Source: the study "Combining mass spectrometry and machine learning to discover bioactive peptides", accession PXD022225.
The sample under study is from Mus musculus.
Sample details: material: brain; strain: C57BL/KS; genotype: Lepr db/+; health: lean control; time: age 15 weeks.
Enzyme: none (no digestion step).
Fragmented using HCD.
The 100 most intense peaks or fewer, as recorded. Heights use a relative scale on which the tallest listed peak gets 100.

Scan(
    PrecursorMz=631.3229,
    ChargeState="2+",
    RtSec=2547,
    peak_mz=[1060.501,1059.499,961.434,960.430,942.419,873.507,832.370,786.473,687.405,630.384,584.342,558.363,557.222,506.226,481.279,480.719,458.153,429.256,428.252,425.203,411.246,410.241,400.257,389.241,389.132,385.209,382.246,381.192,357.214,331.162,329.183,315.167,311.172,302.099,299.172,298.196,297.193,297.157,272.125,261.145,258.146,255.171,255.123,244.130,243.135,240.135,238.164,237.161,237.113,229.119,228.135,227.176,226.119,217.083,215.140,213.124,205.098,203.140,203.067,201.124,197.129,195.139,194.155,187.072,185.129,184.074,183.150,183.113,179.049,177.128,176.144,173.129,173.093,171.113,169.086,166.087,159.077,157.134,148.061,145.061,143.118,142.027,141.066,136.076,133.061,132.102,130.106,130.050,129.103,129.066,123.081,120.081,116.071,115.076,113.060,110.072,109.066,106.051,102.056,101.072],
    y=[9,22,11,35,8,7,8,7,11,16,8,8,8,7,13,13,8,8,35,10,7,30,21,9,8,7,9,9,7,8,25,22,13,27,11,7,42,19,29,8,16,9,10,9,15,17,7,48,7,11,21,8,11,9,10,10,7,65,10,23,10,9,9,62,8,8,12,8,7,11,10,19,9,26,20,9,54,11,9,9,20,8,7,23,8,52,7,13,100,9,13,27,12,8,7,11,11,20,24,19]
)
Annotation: 132.102 y1; 203.140 y2; 558.363 y5; 687.405 y6; 786.473 y7; 873.507 y8; 187.072 b2; 302.099 b3; 389.132 b4; 832.370 b8; 960.430 b9; 480.719 b9^2+; 1059.499 b10; 185.129 y2-H2O; 428.252 y8-H2O^2+; 458.153 b5-H2O; 557.222 b6-H2O; 942.419 b9-H2O; 159.077 a2; 299.172 int(QVA); 357.214 int(VEK); 101.072 imm(Q); 102.056 imm(E); 961.434 b9 isotope; 1060.501 b10 isotope
Candidate: DADSSVEKQVAL
Reliability: very strong, 99%
Mods: none
Calculated monoisotopic mass: 1260.6198 Da
Mass error: +9.1 ppm
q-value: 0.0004
Source protein: Protachykinin-1 (Tac1, P41539)
Precursor neutral mass: 1260.631 Da
Stretches of unproven order: D1-A2